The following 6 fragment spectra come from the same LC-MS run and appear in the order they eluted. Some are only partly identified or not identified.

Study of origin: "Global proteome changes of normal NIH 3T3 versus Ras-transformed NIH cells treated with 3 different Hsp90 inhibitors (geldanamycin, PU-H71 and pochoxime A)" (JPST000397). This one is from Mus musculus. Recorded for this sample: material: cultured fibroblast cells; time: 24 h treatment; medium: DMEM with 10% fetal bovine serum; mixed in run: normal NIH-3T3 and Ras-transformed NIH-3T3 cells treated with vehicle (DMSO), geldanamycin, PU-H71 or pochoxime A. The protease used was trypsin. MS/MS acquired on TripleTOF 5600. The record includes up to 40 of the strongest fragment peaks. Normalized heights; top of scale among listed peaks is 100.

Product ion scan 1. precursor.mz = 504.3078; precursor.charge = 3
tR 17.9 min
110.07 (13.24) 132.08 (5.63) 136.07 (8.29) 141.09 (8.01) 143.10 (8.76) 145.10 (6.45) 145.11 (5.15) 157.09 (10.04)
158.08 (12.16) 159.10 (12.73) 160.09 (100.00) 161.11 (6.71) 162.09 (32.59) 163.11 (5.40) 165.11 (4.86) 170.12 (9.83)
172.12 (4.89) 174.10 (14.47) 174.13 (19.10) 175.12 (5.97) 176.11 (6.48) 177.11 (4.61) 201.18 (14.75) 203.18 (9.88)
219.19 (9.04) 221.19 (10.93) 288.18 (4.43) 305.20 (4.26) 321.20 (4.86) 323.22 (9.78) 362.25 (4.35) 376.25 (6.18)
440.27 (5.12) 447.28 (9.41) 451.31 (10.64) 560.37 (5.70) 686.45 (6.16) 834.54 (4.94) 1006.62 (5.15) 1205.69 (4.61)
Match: [iTRAQ8plex]-AAIVYHTK[iTRAQ8plex]
Conf.: 25%
Interpreted peaks:
110.07  imm H
136.07  imm Y
376.25  b1
447.28  b2
451.31  y1
560.37  b3

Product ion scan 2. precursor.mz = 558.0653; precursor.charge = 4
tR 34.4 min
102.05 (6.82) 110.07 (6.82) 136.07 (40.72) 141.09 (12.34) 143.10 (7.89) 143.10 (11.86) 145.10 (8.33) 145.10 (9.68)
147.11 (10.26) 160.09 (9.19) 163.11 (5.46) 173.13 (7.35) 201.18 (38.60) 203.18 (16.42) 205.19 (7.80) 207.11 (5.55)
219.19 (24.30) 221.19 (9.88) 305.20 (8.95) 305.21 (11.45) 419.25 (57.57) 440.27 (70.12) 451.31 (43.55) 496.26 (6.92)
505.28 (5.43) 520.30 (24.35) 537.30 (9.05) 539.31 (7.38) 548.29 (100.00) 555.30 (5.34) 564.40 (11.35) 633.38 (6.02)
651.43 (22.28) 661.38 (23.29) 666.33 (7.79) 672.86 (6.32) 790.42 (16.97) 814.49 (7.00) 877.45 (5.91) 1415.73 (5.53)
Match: unidentified

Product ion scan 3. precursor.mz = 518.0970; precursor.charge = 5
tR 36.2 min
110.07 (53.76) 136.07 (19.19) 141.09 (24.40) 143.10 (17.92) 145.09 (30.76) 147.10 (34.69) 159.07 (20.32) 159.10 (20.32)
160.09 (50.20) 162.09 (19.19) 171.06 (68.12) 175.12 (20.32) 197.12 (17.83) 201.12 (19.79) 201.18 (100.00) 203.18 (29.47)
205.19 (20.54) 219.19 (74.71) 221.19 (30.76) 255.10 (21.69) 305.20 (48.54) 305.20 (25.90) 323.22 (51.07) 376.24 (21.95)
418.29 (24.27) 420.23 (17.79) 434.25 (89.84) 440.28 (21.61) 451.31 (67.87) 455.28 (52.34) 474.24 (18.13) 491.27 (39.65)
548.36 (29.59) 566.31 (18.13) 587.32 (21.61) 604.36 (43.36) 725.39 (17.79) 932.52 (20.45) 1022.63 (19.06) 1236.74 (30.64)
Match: [iTRAQ8plex]-EIGELTQLK[iTRAQ8plex]ELHIQGNR
Conf.: 70%
Interpreted peaks:
175.12  y1
434.25  b1
474.24  y4
587.32  y5
604.36  b3

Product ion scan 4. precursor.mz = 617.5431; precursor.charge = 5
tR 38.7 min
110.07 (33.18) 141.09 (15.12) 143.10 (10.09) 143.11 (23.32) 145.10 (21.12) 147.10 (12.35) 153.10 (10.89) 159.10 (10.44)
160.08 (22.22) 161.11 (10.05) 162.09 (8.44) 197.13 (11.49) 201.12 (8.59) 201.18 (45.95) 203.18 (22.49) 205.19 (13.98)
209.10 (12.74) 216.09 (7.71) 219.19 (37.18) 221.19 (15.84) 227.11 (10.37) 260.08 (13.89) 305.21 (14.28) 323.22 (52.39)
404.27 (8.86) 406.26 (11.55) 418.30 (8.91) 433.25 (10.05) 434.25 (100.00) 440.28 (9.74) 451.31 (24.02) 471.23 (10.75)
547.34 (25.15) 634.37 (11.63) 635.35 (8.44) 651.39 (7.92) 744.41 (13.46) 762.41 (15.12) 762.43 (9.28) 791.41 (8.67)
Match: none found

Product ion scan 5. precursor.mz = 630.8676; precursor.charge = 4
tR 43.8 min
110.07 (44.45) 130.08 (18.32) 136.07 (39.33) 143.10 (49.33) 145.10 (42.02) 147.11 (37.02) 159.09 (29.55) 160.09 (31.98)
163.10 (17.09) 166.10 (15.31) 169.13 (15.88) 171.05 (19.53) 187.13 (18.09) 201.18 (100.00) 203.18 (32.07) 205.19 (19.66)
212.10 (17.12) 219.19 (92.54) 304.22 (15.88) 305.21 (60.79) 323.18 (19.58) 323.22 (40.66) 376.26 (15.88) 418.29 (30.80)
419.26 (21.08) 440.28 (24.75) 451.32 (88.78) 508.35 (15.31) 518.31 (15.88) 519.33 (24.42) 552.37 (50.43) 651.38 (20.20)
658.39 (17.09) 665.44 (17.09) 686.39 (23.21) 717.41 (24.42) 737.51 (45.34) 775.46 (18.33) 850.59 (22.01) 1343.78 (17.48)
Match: unknown

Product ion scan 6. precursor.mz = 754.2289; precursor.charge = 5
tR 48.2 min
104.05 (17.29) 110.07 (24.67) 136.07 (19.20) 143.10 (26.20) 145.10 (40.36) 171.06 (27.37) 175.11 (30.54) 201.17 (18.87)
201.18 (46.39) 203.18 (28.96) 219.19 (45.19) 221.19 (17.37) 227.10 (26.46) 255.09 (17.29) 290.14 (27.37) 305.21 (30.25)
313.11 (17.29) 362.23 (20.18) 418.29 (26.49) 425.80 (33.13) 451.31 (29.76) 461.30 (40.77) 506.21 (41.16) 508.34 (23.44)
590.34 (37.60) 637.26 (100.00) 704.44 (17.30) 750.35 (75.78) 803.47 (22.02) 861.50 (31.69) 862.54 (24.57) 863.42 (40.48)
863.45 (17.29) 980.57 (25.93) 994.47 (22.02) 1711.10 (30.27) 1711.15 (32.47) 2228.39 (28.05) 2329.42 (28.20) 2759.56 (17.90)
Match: [iTRAQ8plex]-GVEITGFPEAQALGLQVFHAGTALK[iTRAQ8plex]DGK[iTRAQ8plex]
Conf.: 90%
Source protein: Trifunctional purine biosynthetic protein adenosine-3 (Gart, Q64737)
Interpreted peaks:
110.07  imm H
305.21  intact tag
362.23  b1
451.31  y1
461.30  b2
508.34  y2
590.34  b3
803.47  y10²⁺
861.50  b6
2759.56  y21